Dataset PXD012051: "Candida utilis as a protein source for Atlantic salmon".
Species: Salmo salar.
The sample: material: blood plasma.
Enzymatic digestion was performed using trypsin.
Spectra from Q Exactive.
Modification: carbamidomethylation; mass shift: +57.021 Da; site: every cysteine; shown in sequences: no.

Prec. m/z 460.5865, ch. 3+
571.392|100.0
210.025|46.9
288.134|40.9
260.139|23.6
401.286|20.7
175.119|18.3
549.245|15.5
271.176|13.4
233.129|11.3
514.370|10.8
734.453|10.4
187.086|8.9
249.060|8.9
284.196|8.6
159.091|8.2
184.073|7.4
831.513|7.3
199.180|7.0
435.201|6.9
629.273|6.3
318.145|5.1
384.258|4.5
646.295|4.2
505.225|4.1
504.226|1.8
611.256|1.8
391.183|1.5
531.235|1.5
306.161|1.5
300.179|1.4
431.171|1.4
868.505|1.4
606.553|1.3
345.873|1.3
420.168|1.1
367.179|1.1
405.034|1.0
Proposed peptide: TWFNPYGLIIR
Match probability: 99%
Formula: C68H98N16O15
Monoisotopic mass: 1378.7398 Da
Intensity explained: 73%
Bond coverage: 8 of 10
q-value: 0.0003
Protein: Apolipoprotein Ea (apoea, A0A1S3M355)
Location: 250-260
Neutral mass: 1378.738 Da
Order not shown by the fragments: T1-W2
Interpreted peaks: 571.392 = y(5)+; 288.134 = b(2)+; 260.139 = a(2)+; 401.286 = y(3)+; 175.119 = y(1)+; 549.245 = b(4)+; 271.176 = y(2)-NH3+; 514.370 = y(4)+; 734.453 = y(6)+; 284.196 = GLI internal; 159.091 = immonium W; 831.513 = y(7)+; 435.201 = b(3)+; 629.273 = b(5)-NH3+; 318.145 = PYG internal; 384.258 = y(3)-NH3+; 646.295 = b(5)+; 531.235 = b(4)-H2O+